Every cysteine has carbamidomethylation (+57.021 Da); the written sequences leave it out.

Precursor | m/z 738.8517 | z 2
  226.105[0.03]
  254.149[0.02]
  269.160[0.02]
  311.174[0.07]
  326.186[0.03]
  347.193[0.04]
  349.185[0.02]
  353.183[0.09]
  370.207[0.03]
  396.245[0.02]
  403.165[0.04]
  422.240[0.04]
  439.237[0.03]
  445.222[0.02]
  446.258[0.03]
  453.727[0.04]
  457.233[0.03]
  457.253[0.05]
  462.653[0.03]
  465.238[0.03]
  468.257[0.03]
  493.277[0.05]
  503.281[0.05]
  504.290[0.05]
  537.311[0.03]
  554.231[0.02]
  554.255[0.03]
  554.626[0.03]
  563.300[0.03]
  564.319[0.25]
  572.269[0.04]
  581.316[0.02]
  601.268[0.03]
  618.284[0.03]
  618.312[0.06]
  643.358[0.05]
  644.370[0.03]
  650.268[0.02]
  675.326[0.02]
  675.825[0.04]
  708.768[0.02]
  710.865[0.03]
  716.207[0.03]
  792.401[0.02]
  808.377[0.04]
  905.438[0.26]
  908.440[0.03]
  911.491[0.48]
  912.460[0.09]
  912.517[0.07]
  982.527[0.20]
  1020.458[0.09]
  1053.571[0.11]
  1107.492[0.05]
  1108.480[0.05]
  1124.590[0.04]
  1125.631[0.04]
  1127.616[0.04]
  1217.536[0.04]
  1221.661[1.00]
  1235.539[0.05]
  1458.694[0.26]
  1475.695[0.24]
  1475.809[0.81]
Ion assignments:
y3 347.193
y4 446.258
y5 503.281
y6 618.312
y7 808.377
y8 905.438
y9 1020.458
y10 1107.492
y10^2 554.255
y11 1235.539
y11^2 618.284
b3 370.207
b4 457.233
b5 572.269
y11-H2O 1217.536
b3-NH3 353.183
b4-H2O 439.237
Possible peptides:
#1 QLQSDPW[Trp->Kynurenin]DGVEAK (good)
Formula: C63H97N17O24
Theoretical neutral mass: 1475.6892 Da
Species: Caulobacter vibrioides
Residues the ladder does not order: Q1-L2, E11-K13

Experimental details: The sample under study is from Caulobacter vibrioides NA1000. The peptides come from proteins digested with trypsin. Which instrument? timsTOF Pro.